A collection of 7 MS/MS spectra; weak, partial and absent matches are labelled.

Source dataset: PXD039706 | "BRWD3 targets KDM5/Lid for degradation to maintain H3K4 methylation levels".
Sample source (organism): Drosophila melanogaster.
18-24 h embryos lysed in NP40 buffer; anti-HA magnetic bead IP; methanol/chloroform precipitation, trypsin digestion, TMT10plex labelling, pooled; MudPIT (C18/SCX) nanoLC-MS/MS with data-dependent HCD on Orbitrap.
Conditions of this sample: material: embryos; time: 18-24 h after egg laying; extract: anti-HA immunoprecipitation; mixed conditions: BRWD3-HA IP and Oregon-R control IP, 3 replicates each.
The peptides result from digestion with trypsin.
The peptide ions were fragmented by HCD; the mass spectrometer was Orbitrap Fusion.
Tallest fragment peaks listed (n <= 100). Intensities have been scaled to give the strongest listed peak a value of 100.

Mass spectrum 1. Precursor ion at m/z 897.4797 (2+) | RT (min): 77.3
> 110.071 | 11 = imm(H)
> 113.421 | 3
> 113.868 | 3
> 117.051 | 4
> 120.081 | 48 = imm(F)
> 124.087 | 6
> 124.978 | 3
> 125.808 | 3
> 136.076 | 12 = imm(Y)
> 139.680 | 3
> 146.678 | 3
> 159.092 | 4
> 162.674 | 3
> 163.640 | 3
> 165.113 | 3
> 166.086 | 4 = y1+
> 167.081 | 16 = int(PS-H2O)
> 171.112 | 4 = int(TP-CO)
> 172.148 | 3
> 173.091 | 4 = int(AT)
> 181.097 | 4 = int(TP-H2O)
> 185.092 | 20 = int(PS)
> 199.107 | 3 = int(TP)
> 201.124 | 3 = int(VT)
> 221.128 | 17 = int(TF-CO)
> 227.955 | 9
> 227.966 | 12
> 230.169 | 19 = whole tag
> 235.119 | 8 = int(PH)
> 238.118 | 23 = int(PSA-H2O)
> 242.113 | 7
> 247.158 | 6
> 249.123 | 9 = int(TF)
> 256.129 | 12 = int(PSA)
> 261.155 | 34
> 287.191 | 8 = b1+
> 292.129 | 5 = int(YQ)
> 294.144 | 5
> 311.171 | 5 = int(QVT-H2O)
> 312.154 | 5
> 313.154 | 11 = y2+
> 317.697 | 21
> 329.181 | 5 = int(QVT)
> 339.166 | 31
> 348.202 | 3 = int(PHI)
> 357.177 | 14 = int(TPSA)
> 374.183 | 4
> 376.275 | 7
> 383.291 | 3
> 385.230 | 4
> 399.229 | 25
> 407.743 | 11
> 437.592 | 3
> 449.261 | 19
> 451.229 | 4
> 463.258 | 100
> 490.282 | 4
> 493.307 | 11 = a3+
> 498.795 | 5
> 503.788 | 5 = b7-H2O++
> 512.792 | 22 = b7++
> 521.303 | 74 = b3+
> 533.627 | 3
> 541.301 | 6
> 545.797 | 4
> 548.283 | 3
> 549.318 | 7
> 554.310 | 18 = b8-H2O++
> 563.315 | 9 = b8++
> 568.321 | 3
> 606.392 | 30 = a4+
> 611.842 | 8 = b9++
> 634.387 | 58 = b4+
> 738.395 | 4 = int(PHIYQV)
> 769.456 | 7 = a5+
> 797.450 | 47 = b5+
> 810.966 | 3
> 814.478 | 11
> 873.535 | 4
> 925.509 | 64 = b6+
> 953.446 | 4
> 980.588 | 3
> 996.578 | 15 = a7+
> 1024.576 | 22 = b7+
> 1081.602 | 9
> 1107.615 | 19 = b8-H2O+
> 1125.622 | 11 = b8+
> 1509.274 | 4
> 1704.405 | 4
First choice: [TMT6plex]-GPHIYQVTPSATFF
How sure: 0.90
Runners-up: nothing close

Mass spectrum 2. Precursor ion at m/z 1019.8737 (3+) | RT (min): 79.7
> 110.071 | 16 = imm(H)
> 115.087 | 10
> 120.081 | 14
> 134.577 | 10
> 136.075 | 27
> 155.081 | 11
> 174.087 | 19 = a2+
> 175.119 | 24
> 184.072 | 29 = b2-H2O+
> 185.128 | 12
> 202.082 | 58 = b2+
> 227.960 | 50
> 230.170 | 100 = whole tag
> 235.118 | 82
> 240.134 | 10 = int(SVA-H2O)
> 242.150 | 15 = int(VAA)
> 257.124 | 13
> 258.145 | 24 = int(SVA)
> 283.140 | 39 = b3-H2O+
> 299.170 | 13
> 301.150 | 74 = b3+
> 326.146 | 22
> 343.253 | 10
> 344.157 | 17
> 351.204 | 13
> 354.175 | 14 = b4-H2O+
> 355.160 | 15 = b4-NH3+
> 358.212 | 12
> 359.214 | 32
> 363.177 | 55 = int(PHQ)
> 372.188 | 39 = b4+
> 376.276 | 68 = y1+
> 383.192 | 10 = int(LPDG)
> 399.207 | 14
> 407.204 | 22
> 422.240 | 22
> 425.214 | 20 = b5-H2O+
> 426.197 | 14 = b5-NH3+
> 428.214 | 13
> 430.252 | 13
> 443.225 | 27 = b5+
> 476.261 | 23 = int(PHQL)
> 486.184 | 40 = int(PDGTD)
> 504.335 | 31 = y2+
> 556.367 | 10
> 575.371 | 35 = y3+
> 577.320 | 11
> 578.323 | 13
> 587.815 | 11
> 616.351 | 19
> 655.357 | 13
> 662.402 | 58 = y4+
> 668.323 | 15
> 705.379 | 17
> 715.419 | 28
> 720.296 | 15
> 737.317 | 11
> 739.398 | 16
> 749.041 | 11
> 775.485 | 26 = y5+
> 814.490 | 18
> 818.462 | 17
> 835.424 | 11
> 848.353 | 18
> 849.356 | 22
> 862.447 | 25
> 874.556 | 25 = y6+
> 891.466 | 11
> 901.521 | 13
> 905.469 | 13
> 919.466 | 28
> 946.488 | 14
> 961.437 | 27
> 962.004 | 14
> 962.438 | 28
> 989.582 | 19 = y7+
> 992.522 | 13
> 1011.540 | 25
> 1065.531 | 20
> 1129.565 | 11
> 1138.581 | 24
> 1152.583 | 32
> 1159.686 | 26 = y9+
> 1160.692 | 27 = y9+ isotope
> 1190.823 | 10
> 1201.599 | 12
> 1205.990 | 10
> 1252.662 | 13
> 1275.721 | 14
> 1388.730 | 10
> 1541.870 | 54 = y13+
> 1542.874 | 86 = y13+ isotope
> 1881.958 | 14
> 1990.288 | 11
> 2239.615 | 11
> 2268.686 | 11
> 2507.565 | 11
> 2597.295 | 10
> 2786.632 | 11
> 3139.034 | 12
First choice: NSVAALPDGTDPHQLPGLDGLDVLSAQK[TMT6plex]
How sure: 0.90
Runners-up: nothing close

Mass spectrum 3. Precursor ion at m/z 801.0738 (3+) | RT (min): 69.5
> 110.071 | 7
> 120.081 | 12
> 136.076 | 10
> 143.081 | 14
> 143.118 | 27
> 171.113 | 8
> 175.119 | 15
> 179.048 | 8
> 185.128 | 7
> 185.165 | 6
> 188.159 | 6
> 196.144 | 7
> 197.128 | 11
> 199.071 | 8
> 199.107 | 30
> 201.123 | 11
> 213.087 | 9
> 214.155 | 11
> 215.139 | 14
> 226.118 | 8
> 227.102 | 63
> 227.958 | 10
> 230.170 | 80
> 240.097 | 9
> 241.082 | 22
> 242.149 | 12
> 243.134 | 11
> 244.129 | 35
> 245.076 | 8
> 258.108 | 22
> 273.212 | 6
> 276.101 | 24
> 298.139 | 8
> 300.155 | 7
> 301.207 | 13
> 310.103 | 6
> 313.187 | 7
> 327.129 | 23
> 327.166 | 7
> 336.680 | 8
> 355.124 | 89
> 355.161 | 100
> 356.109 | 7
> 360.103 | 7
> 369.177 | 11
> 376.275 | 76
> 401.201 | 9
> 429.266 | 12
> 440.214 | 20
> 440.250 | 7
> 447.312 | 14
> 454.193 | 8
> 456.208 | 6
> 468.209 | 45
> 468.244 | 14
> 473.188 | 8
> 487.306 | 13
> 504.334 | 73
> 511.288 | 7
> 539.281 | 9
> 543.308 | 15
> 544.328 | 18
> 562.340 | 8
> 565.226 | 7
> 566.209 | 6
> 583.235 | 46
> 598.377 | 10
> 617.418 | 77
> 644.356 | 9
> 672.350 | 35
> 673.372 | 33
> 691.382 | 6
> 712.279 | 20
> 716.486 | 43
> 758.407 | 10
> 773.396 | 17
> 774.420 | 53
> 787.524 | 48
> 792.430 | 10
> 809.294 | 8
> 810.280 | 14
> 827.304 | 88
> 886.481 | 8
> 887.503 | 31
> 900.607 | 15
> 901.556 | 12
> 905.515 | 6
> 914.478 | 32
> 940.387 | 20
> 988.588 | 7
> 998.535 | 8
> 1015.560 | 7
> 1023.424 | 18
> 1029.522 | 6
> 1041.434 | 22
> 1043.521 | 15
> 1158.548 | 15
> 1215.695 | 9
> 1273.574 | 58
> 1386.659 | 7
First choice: none found

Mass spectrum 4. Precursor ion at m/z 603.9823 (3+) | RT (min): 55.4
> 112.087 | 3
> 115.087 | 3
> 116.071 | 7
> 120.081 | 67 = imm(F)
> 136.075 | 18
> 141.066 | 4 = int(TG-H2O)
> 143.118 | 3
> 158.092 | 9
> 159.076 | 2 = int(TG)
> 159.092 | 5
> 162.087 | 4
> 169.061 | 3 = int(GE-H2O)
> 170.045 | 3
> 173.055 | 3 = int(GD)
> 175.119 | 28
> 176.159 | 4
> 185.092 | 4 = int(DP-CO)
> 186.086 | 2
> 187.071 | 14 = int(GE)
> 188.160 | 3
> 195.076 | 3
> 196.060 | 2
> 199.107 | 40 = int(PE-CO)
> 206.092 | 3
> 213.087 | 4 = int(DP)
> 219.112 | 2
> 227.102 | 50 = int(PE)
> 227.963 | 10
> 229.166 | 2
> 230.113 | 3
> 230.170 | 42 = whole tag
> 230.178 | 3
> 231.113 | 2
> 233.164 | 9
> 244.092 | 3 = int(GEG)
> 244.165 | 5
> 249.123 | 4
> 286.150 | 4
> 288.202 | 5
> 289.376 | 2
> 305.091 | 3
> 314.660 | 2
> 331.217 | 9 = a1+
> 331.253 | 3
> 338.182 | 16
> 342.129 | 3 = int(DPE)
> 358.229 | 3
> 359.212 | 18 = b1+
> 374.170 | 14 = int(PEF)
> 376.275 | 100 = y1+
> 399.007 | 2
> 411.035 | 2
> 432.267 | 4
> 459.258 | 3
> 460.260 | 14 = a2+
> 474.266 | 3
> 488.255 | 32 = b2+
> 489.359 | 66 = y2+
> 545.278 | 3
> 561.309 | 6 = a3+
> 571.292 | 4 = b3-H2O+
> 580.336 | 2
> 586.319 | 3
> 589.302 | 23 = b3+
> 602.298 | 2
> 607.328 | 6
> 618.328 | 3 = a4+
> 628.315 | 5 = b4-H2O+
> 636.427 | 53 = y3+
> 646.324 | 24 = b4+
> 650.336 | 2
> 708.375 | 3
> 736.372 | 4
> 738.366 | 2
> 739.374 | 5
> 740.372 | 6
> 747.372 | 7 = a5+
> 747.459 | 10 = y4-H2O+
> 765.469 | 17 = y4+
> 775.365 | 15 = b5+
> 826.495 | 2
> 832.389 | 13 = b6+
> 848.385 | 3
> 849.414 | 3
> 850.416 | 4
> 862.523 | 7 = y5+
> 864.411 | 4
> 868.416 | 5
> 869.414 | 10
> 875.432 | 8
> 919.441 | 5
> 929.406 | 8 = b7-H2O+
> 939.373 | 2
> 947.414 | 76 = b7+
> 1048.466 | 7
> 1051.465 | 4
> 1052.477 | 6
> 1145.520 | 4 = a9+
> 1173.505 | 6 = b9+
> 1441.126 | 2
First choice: [TMT6plex]-EETGEGDPEFIK[TMT6plex] via the M+1 peak
How sure: 0.99
Runners-up: nothing close

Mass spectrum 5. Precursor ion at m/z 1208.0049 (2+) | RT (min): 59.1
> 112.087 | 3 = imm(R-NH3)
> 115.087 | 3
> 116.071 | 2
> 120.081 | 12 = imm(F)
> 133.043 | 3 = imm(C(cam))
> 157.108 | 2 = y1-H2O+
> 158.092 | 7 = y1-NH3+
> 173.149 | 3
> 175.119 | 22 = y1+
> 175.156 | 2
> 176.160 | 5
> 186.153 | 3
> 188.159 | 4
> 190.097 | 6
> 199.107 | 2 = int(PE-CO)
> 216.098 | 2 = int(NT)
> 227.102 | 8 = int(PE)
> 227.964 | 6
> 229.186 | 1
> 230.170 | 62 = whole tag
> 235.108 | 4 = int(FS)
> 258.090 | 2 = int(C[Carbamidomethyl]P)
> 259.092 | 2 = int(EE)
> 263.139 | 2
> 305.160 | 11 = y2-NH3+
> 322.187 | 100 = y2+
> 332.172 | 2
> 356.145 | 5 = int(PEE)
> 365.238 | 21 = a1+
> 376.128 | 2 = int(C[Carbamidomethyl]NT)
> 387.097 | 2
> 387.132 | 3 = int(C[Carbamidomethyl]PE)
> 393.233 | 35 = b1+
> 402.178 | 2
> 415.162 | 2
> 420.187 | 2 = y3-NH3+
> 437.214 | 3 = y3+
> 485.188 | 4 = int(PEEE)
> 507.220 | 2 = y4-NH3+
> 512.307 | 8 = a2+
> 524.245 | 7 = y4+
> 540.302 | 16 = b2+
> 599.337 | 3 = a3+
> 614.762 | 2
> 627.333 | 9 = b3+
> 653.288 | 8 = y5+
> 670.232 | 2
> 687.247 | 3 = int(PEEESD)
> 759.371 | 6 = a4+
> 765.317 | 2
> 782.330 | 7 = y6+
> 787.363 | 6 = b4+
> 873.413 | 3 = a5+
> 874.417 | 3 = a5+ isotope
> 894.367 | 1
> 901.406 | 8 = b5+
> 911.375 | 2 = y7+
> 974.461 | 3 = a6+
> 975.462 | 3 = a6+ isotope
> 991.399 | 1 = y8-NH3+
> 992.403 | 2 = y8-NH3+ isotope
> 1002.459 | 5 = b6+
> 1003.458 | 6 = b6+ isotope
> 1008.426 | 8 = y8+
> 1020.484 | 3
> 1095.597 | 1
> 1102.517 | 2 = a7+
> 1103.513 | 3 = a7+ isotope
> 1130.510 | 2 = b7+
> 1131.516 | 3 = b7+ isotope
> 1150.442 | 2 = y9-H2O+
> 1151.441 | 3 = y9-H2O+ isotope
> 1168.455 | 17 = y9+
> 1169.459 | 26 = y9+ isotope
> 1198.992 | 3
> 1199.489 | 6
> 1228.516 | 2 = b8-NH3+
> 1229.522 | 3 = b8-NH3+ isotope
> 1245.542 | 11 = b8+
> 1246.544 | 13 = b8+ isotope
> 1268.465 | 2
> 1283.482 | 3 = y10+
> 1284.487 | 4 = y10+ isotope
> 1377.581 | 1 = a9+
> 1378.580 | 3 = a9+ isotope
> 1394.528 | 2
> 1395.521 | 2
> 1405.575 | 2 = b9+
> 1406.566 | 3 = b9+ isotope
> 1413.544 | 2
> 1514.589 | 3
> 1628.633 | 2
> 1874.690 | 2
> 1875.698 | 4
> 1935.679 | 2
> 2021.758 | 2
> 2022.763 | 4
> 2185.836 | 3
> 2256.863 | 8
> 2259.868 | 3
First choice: [TMT6plex]-YFSC[Carbamidomethyl]NTQDC[Carbamidomethyl]PEEESDFR via the M+2 peak
How sure: 0.99
Runners-up: nothing close

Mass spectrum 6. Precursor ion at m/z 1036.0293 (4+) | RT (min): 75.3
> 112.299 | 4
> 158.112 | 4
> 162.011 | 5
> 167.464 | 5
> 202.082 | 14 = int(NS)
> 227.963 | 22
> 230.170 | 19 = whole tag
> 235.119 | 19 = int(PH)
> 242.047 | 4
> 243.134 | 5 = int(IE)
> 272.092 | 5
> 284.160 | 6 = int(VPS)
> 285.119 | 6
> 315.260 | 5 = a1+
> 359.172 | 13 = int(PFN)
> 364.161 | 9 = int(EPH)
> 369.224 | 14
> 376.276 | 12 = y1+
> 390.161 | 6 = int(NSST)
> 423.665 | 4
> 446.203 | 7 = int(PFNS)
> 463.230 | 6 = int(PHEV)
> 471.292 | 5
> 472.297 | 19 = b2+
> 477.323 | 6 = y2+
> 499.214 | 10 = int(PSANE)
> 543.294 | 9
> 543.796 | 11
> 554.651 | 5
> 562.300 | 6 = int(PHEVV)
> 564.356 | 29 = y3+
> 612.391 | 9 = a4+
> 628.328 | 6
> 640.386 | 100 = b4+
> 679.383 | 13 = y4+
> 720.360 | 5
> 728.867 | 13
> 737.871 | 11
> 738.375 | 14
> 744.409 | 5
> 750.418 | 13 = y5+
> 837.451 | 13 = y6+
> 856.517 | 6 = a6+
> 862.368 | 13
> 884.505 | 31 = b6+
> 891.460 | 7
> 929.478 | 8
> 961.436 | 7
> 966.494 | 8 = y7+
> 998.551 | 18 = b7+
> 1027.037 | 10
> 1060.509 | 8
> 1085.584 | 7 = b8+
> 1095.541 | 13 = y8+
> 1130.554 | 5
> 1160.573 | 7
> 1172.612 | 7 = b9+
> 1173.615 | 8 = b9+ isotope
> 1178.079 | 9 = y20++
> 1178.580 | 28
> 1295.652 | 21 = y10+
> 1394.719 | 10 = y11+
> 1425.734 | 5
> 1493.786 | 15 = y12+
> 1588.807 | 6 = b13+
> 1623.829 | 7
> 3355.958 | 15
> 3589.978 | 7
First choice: [TMT6plex]-IEPAPFNSSTN[Deamidated]SLVVPSANEPHEVVSIEESADSTK[TMT6plex]
How sure: 0.40
Runners-up: [TMT6plex]-IEPAPFNSSTNSLVVPSANEPHEVVSIEESADSTK[TMT6plex] via the M+1 peak 0.35; [TMT6plex]-IEPAPFNSSTNSLVVPSAN[Deamidated]EPHEVVSIEESADSTK[TMT6plex] 0.10

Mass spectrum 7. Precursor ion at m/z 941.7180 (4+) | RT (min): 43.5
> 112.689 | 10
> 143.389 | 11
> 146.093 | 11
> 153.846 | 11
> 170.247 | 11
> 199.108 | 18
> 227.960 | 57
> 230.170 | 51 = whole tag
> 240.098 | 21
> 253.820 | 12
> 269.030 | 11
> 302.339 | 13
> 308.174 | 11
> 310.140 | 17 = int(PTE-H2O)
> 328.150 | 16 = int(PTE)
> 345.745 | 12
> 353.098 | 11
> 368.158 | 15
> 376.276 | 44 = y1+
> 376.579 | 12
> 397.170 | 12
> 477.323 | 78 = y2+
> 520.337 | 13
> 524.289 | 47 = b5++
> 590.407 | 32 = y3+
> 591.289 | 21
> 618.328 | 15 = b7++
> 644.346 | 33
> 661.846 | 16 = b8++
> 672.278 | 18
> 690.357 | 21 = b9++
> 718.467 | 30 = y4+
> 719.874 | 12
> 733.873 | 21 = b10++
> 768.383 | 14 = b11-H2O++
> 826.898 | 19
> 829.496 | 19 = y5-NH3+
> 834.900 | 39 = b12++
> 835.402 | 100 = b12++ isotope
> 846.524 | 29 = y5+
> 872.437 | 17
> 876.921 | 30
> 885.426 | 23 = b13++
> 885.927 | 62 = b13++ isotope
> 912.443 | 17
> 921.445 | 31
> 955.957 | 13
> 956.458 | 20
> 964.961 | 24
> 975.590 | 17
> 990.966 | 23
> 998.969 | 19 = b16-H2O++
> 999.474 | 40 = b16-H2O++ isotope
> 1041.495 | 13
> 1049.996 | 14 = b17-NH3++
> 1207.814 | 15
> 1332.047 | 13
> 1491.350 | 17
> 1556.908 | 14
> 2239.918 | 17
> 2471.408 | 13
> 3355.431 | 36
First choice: [TMT6plex]-EK[TMT6plex]ESDTSSGSSDTASSTPTESEQQQQLTK[TMT6plex] via the M+3 peak
How sure: 0.85
Runners-up: nothing close